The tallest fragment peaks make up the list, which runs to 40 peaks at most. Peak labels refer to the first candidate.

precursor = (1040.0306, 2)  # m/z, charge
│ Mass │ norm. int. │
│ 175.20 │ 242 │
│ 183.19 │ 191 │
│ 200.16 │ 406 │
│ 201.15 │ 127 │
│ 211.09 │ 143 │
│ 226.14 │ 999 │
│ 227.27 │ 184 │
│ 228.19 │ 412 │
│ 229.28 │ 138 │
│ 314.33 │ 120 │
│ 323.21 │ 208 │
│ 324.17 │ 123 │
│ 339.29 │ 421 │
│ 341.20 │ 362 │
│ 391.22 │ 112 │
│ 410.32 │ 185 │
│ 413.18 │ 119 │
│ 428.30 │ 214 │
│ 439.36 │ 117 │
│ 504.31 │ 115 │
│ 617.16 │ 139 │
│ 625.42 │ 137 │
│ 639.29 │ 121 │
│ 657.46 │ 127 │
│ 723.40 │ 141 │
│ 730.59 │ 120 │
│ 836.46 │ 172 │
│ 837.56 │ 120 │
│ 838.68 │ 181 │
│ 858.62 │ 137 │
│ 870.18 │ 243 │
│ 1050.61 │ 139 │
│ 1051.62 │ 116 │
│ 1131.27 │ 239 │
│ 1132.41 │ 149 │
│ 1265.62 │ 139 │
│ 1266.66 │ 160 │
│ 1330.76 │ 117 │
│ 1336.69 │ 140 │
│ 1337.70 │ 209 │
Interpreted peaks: 228.19 (b2) | 200.16 (a2) | 341.20 (b3) | 870.18 (y17(2+)) | 175.20 (y1) | 323.21 (b3-H2O) | 410.32 (a4) | 211.09 (b2-NH3) | 504.31 (y4) | 391.22 (y3)
Peptide candidates:
- QVLPQLASGAAM[+15.9949]ASYALSER 90%
Modifications: oxidation on M12
Molecular formula: C89H147N25O30S
Precursor mass error: +0.0 ppm
Intensity explained: 30%
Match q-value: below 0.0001
Protein: Probable acyl-CoA dehydrogenase fadE25 (MSMEG_1821, A0QTF4)
Residues: 118-137
Taxon: Mycolicibacterium smegmatis
Stretches of unproven order: Q1-V2, P4-A16, S18-E19

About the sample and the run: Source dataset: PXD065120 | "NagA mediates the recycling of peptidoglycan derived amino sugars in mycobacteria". Sample species: Mycolicibacterium smegmatis. Sample details: material: whole cells; medium: Middlebrook 7H9; time: mid-exponential phase (OD600 0.8); genotype: wild type. Digested with trypsin. Spectrometer: Orbitrap Fusion. Low-resolution MS/MS; allow 0.5 m/z on fragment masses.